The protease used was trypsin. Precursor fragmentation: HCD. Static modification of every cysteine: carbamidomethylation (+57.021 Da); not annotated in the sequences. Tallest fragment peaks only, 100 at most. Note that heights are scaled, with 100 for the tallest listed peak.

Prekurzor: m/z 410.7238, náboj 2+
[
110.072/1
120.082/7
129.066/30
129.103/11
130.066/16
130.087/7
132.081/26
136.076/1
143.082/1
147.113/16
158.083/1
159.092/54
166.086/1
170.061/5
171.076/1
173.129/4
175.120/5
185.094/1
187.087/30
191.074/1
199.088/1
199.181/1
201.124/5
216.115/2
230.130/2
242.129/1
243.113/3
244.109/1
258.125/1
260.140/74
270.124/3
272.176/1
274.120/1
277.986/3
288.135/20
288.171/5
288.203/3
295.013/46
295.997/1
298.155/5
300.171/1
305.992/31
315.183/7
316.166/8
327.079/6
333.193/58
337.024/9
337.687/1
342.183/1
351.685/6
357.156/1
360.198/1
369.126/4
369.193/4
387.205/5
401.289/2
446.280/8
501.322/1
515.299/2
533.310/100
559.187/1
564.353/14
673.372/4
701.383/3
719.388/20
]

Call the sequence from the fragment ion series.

Precursor m/z 410.7238 at 2+ works out to 819.433 Da neutral mass.

y series, read from the C-terminus, starting from water plus a proton (19.018):
y1 147.113: +128.095 = K
y2 333.193: +186.080 = W
y3 446.280: +113.087 = L/I
y4 533.310: +87.030 = S
y5 719.388: +186.078 = W
Intact peptide (MH+) less the final y ion: 101.05 = T

The peptide assignment is TWSLWK, for which the calculated mass is 819.428 Da. The ladders do not distinguish L from I.

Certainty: very high, 99%
Peak annotations:
mz,ion
147.11,y1
333.19,y2
446.28,y3
533.31,y4
719.39,y5
360.20,y5^2
288.14,b2
129.10,y1-H2O
130.09,y1-NH3
315.18,y2-H2O
316.17,y2-NH3
515.30,y4-H2O
701.38,y5-H2O
351.69,y5-NH3^2
270.12,b2-H2O
357.16,b3-H2O
260.14,a2
173.13,internal SL-CO
201.12,internal SL
272.18,internal LW-CO
274.12,internal WS
300.17,internal LW
369.19,internal WSL-H2O
387.21,internal WSL
159.09,immonium W